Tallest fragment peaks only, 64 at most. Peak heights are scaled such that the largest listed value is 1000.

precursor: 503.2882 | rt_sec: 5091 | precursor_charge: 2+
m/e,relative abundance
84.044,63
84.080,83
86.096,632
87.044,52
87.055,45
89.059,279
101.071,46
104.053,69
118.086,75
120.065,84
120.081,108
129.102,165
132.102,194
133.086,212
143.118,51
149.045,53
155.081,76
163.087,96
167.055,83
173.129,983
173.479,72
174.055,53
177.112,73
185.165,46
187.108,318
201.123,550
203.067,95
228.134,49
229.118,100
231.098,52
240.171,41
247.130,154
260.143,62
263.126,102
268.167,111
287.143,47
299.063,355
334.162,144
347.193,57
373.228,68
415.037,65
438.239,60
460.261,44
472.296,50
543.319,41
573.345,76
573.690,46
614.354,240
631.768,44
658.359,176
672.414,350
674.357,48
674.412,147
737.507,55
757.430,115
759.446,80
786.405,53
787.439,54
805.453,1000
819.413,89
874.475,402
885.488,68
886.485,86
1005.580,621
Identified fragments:
  132.102 y1
  247.130 y2
  334.162 y3
  674.412 y6
  805.453 y7
  201.123 b2
  460.261 b4
  573.345 b5
  672.414 b6
  759.446 b7
  874.475 b8
  229.118 y2-H2O
  787.439 y7-H2O
  173.129 a2
  187.108 int. VS
  203.067 int. SD
  260.143 int. MK
  373.228 int. LMK
  472.296 int. MKLV
  84.080 immonium K-NH3
  86.096 immonium L/I
  104.053 immonium M
Call: SLMKLVSDL
Reliability: almost certain, 99%
Other contenders: none in contention
Formula: C44H80N10O14S
Calculated monoisotopic mass: 1004.5576 Da
Taxon: Homo sapiens
Neutral mass: 1004.562 Da
Stretches of unproven order: S1-L2

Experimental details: Sample: Homo sapiens. The sample: run type: fraction series; strain: SK-N-MC expressing HLA-A*02:01; material: cells; health: Ewing sarcoma; treatment: untreated; extract: HLA class I peptides (bb7.2 immunoprecipitation); fraction: 8. Peptides analyzed as is, no protease digest. Instrument of acquisition: Orbitrap Fusion.